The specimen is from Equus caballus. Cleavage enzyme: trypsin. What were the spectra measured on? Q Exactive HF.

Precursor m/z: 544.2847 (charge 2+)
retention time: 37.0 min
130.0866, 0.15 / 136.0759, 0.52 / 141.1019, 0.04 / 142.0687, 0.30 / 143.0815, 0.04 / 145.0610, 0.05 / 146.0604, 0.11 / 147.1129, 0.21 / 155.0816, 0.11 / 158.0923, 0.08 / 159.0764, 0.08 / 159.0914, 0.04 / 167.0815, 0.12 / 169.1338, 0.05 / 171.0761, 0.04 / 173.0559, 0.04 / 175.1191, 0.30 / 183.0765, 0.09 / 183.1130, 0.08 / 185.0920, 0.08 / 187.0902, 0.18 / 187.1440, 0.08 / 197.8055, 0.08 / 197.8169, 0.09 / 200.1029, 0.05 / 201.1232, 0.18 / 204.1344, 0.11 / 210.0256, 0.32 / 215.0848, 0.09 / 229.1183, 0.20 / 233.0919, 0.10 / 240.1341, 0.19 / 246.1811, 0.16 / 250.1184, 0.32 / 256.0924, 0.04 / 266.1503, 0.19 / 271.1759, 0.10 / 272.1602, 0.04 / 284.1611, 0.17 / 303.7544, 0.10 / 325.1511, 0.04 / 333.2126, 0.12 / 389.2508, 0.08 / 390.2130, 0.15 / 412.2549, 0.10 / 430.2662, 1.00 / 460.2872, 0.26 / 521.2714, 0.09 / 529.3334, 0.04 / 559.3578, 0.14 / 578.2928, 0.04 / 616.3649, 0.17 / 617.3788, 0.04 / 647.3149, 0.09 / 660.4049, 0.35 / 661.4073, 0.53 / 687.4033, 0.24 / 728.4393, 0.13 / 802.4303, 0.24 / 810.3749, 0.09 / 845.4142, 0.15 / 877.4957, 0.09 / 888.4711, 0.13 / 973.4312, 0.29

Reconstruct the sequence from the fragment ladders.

Neutral mass 1086.555 Da (precursor m/z 544.2847, 2+).

Starting from water plus a proton (19.018), the y series reads from the C-terminus:
y1 147.1129: +128.0951 = K
y2 246.1811: +99.0682 = V
y3 333.2126: +87.0315 = S
y4 430.2662: +97.0536 = P
y5 529.3334: +99.0672 = V
y6 616.3649: +87.0315 = S
y7 687.4033: +71.0384 = A
y8 802.4303: +115.0270 = D
What is left from the last y ion to MH+: 285.13 = a gap (could be E + R, or V + W, in either order)

From these steps alone: (285.13 Da)DASVPSVK.

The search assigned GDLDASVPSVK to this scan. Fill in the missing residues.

285.13: GDL, 285.132 by calculation
The whole peptide comes to 1086.556 Da, against 1086.555 measured.

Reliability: firm
Annotated peaks:
  147.1129 y1+
  246.1811 y2+
  333.2126 y3+
  430.2662 y4+
  529.3334 y5+
  616.3649 y6+
  687.4033 y7+
  802.4303 y8+
  173.0559 b2+
  130.0866 y1-NH3+
  412.2549 y4-H2O+
  145.0610 a2+
  266.1503 int SVP-H2O
  284.1611 int SVP